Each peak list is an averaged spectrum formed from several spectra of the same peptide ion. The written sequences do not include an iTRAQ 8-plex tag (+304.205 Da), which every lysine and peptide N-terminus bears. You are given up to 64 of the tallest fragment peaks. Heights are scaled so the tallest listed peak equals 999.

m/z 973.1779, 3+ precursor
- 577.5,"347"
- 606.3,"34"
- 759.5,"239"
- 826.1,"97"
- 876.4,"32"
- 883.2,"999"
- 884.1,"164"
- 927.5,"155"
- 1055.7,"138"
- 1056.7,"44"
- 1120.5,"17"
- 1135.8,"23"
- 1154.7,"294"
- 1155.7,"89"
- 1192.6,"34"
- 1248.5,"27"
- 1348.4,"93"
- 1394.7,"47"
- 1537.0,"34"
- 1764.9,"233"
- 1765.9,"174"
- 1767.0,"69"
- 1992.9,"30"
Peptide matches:
1. VWFGNEEDLEQLPEPAPPNK: highly likely
Mods: only the fixed ones
Chemical formula: C119[13C]14H201N31[15N]2O40
Share of listed intensity explained: 70%
Bonds covered: 6 of 19
Order not shown by the fragments: V1-E7, D8-L9, E10-Q11, P13-E14, P15-A16, P17-K20
Peak assignments:
- 577.5,"347" <y8++>
- 606.3,"34" <?>
- 759.5,"239" <y4>
- 826.1,"97" <b11++>
- 876.4,"32" <y13++>
- 883.2,"999" <b12++>
- 884.1,"164" <?>
- 927.5,"155" <y6>
- 1055.7,"138" <?>
- 1056.7,"44" <?>
- 1120.5,"17" <?>
- 1135.8,"23" <y8-H2O>
- 1154.7,"294" <?>
- 1155.7,"89" <?>
- 1192.6,"34" <?>
- 1248.5,"27" <y19-H2O++>
- 1348.4,"93" <?>
- 1394.7,"47" <b9>
- 1537.0,"34" <?>
- 1764.9,"233" <b12>
- 1765.9,"174" <b12 isotope>
- 1767.0,"69" <?>
- 1992.9,"30" <?>

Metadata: Sample species: Arabidopsis thaliana. Frag. method: CID. Fragment m/z values are accurate only to about 0.5.